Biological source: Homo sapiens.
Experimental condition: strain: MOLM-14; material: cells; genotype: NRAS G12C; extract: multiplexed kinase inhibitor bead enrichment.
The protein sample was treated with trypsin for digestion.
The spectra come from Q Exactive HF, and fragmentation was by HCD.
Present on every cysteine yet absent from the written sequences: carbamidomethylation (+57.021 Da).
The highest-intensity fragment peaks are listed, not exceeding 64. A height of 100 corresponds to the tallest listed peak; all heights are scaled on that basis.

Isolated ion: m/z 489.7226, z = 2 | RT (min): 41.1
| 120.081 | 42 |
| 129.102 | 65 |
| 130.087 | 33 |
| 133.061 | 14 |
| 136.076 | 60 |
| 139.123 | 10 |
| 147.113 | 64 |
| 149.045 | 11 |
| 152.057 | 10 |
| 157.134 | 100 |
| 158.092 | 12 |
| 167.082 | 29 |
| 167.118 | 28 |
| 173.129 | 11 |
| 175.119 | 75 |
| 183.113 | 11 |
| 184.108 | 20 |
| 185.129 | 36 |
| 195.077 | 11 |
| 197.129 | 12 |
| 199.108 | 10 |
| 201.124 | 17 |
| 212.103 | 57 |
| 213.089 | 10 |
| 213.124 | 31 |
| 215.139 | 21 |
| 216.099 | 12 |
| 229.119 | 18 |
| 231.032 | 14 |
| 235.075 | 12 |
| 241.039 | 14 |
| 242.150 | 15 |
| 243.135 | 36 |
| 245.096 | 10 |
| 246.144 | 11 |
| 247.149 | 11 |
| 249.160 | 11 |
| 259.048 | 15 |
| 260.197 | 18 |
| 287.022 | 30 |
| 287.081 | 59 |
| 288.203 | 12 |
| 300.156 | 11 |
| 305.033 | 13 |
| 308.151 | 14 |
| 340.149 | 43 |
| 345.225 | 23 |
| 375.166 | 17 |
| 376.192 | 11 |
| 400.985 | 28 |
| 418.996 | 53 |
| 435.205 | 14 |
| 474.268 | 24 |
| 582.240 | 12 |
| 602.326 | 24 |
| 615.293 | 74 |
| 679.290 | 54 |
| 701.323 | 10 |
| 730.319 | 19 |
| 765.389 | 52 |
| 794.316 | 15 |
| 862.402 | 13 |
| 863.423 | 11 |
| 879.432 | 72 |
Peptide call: ALDPM[+15.9949]MER (very likely, 90%); ALDPMM[+15.9949]ER (long shot, 5%)
The peaks do not settle the modification site.
Theoretical neutral mass: 977.4310 Da; Error: -0.4 ppm; Matched intensity: 30%; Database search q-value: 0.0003; Residues the ladder does not order: A1-L2, M6-E7
Peak annotations, taking the likeliest candidate: 157.134 -> a2, 175.119 -> y1, 615.293 -> y5-CH4SO, 679.290 -> y5, 340.149 -> y5^2, 185.129 -> b2, 167.118 -> b2-H2O, 730.319 -> y6-CH4SO, 794.316 -> y6, 308.151 -> y5-CH4SO^2, 435.205 -> y3, 582.240 -> y4, 158.092 -> y1-NH3, 300.156 -> b3